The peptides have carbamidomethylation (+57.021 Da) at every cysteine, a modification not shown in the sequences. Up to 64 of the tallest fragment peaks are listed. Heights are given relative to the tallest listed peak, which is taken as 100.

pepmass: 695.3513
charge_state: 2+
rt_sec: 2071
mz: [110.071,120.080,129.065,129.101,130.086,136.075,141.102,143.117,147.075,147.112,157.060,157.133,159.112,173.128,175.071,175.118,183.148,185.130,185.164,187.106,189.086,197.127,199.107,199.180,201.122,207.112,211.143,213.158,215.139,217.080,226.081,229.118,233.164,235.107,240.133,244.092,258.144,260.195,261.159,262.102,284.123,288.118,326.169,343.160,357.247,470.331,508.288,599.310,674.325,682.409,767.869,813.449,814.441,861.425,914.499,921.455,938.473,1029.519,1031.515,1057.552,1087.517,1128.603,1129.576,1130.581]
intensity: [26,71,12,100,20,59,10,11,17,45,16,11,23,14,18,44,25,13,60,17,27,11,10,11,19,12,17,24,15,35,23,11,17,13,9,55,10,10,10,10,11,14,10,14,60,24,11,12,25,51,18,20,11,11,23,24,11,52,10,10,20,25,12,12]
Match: SSSVDTMPDLPLK
Confidence: 99%
Molecular formula: C59H100N14O22S
Mass error: +1.7 ppm
Neutral mass: 1388.688 Da
Residues the ladder does not order: P8-D9
Annotation:
  129.101 y1-H2O
  130.086 y1-NH3
  147.075 a2
  147.112 y1
  157.060 b2-H2O
  175.071 b2
  244.092 b3-H2O
  260.195 y2
  262.102 b3
  326.169 internal PDL
  343.160 b4-H2O
  357.247 y3
  470.331 y4
  599.310 y11-H2O++
  682.409 y6
  813.449 y7
  914.499 y8
  1029.519 y9

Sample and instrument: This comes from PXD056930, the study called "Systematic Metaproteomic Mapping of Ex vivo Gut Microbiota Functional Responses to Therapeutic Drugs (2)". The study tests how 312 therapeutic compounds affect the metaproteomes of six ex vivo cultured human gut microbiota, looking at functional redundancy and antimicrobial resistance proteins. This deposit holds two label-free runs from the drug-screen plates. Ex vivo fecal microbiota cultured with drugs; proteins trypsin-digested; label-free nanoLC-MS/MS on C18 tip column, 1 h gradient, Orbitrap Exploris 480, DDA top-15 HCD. Sample conditions: organism: human gut metagenome; material: feces (ex vivo cultured gut microbiota). Cleaved with trypsin. Fragmentation: HCD; instrument: Orbitrap Exploris 480.